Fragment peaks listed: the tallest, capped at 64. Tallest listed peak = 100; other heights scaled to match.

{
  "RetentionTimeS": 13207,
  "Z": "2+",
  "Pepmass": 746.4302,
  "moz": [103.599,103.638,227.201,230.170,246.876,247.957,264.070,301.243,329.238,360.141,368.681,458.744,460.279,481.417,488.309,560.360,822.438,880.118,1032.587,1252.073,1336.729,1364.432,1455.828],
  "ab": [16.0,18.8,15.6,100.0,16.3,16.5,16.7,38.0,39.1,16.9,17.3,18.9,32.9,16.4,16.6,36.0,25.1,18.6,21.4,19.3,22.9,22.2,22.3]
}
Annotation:
230.170 → intact tag
301.243 → a1
329.238 → b1
360.141 → internal PIC(mmts)
460.279 → b2
560.360 → y3
822.438 → y5
1032.587 → y7
Peptide: (tmt)-VMPIC(mmts)LPSK(tmt), probability 0.98
Chemical formula: C61[13C]8H120N12[15N]2O15S3 | Theoretical neutral mass: 1490.8429 Da | Matched intensity: 53% | Backbone bonds with an ion: 4 of 8 | Protein: Haptoglobin (HP, P19007) | Measured neutral mass: 1490.846 Da

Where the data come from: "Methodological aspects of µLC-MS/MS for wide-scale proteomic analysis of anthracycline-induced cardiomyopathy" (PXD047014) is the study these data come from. The sample material stems from Oryctolagus cuniculus. Cleaved with trypsin. Instrument: Q Exactive, HCD.